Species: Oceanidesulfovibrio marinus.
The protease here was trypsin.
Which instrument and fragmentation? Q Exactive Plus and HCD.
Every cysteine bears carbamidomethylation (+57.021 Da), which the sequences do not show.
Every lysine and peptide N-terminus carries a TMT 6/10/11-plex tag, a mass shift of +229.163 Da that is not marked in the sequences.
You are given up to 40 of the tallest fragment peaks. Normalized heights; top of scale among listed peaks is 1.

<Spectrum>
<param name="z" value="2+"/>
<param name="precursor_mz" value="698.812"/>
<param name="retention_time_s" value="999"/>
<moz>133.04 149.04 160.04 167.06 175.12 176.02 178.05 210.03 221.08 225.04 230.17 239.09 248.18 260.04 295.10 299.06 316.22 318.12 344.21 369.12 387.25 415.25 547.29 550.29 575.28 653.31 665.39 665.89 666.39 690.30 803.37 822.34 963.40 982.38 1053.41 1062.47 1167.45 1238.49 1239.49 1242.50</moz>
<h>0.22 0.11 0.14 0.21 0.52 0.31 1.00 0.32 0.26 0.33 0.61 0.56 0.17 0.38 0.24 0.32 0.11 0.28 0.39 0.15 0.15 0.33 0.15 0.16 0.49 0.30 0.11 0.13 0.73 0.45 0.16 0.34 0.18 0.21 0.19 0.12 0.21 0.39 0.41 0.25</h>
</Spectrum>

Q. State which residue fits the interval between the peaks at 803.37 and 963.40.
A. With a residue mass of 160.03, cysteine (C) with carbamidomethylation matches the gap of 160.03.

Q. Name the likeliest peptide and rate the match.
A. NACPMCVCR
Match confidence: 0.99

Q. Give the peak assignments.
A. imm C(cam) (133.04), y1 (175.12), tag ion (230.17), a1 (316.22), y2-NH3 (318.12), b1 (344.21), a2 (387.25), b2 (415.25), a3 (547.29), b3 (575.28), parent-NH3^2 (690.30), b5 (803.37), y6 (822.34), b6 (963.40), y7 (982.38), y8 (1053.41), b7 (1062.47)

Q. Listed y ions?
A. y1, y6, y7 and y8.

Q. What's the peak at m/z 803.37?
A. m/z 803.37 corresponds to b5, i.e. the first 5 residues (NACPM), charge 1+.

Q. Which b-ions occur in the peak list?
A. b1, b2, b3, b5, b6 and b7.

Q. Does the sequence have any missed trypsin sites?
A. It has none.